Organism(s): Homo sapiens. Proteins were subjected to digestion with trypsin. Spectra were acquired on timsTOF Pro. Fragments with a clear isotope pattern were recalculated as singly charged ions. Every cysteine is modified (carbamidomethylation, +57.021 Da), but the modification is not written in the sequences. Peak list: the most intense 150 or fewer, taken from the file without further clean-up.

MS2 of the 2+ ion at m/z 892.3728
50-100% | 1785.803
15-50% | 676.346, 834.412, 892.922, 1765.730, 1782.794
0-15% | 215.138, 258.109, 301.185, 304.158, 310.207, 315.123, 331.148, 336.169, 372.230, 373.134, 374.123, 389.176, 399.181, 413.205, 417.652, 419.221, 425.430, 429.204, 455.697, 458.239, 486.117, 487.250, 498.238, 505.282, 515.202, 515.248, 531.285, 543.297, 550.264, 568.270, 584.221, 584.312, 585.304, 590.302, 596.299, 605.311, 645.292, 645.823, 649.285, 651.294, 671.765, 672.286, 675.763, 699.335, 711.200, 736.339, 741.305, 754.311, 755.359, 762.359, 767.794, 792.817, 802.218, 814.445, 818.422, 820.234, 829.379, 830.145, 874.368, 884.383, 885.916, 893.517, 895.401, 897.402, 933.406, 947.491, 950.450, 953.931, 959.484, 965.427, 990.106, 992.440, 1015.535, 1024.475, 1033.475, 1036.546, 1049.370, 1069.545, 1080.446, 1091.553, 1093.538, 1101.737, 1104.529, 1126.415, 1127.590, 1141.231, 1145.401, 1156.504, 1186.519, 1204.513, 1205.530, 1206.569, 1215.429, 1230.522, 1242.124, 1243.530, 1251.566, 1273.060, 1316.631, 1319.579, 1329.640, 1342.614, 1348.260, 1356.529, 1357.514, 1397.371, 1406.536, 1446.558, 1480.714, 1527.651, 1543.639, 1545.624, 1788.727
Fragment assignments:
m/z 419.221: y4
m/z 605.311: y5
m/z 676.346: y6
m/z 834.412: y8
m/z 947.491: y9
m/z 1091.553: y11
m/z 1251.566: y12
m/z 258.109: b2
m/z 373.134: b3
m/z 820.234: b7-17
Ranking:
1. QEDCCGSIGTAWGQSK (0.90)
Explained intensity: 13% | Source protein: Latent-transforming growth factor beta-binding protein 3 (LTBP3, Q9NS15) | Precursor neutral mass: 1782.731 Da | Order not fixed by the main ion series: Q1-E2, G6-S7, G9-T10, G13-K16